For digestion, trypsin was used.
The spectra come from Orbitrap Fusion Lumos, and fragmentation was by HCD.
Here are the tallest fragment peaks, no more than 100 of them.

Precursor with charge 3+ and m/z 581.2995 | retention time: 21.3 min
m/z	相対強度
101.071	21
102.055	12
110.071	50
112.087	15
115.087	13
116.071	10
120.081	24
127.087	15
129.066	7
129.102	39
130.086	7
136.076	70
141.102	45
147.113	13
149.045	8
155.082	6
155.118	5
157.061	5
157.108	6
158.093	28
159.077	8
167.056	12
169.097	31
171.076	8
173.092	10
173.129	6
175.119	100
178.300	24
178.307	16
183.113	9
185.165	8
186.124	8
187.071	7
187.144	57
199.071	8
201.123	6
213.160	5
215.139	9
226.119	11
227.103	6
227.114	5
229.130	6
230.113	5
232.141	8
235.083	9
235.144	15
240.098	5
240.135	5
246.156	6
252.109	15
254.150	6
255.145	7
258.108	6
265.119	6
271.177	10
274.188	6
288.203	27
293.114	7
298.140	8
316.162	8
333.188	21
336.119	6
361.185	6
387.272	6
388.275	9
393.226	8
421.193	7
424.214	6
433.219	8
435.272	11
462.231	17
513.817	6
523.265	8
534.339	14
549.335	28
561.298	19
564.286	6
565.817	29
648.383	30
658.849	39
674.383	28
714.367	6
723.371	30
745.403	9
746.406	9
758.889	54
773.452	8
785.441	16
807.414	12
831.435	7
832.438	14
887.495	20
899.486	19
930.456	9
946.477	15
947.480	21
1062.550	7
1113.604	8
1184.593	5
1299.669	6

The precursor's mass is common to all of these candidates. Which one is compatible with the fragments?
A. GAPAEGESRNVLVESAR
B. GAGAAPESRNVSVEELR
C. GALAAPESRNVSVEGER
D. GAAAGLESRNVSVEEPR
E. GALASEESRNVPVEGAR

A, GAPAEGESRNVLVESAR.

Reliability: confident, 99%
Fragment matches:
a2: 101.071
immonium E: 102.055
immonium R-NH3: 112.087
b2: 129.066
y1-H2O: 157.108
y1-NH3: 158.093
y1: 175.119
b3: 226.119
y2-NH3: 229.130
int(AEG-H2O): 240.098
int(APA): 240.135
y2: 246.156
int(AEG): 258.108
int(PAE): 298.140
y3-NH3: 316.162
y3: 333.188
y4: 462.231
y5: 561.298
y10(2+): 565.817
y12(2+): 658.849
y6: 674.383
y13-H2O(2+): 714.367
y13(2+): 723.371
y14(2+): 758.889
y7: 773.452
y15(2+): 807.414
y8: 887.495
y10-NH3: 1113.604
y12-NH3: 1299.669